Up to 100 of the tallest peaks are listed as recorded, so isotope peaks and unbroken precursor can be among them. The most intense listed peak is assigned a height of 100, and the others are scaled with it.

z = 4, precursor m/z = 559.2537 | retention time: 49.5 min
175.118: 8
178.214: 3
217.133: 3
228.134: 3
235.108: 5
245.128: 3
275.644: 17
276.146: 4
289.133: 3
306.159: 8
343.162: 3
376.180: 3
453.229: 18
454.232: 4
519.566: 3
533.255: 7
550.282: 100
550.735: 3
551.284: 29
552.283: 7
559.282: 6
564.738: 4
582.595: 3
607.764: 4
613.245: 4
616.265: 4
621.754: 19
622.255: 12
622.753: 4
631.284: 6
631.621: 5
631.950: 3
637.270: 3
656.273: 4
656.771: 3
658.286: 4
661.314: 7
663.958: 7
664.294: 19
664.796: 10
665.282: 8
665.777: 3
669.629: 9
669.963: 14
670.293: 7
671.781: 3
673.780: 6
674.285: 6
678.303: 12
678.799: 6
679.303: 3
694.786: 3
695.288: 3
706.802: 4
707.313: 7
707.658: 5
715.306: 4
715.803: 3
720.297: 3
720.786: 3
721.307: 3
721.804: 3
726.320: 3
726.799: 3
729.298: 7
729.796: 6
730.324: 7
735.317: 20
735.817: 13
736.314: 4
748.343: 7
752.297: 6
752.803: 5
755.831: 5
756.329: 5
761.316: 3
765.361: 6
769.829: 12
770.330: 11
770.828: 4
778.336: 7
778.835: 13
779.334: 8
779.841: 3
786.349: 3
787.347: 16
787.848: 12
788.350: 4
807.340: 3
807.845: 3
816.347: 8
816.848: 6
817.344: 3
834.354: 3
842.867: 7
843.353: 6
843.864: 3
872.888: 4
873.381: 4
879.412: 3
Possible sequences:
1) GGLDFLKDDENINSQPFMR plus a calcium ion in place of two protons (+37.947 Da), site not determined: 0.90
Neutral mass: 2232.986 Da
Peaks accounted for:
175.118,y1
217.133,internal PF-CO
228.134,b3
245.128,internal PF
275.644,y4++
276.146,y4++ isotope
289.133,y2-NH3
306.159,y2
343.162,b4
453.229,y3
454.232,y3 isotope
533.255,y4-NH3
550.282,y4
551.284,y4 isotope
552.283,y4 2nd isotope
564.738,b10++
613.245,b11-NH3++
621.754,b11++
622.255,b11++ isotope
622.753,b11++ 2nd isotope
631.284,y15+++
631.621,y15+++ isotope
631.950,y15+++ 2nd isotope
637.270,y10++
661.314,y5-NH3
669.629,y16+++
669.963,y16+++ isotope
670.293,y16+++ 2nd isotope
678.303,b12++
678.799,b12++ isotope
679.303,b12++ 2nd isotope
694.786,y11++
695.288,y11++ isotope
707.313,y17+++
726.320,y18+++
726.799,b13-NH3++
735.317,b13++
735.817,b13++ isotope
736.314,b13++ 2nd isotope
748.343,y6-NH3
752.297,y12++
752.803,y12++ isotope
765.361,y6
769.829,b14-H2O++
770.330,b14-H2O++ isotope
770.828,b14-H2O++ 2nd isotope
778.835,b14++
779.334,b14++ isotope
779.841,b14++ 2nd isotope
807.340,y13-H2O++
807.845,y13-H2O++ isotope
816.347,y13++
816.848,y13++ isotope
817.344,y13++ 2nd isotope
834.354,b15-NH3++
842.867,b15++
872.888,y14++
879.412,y7

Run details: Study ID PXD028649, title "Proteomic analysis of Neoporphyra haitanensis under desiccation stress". The sample under study is from Pyropia haitanensis. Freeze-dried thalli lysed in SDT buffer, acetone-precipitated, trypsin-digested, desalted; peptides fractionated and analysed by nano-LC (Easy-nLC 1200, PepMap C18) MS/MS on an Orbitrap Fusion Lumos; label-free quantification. The sample: material: thalli; treatment: hydrated (control). Proteolysis was carried out with trypsin. Fragment spectra were generated by HCD and measured on Orbitrap Fusion Lumos.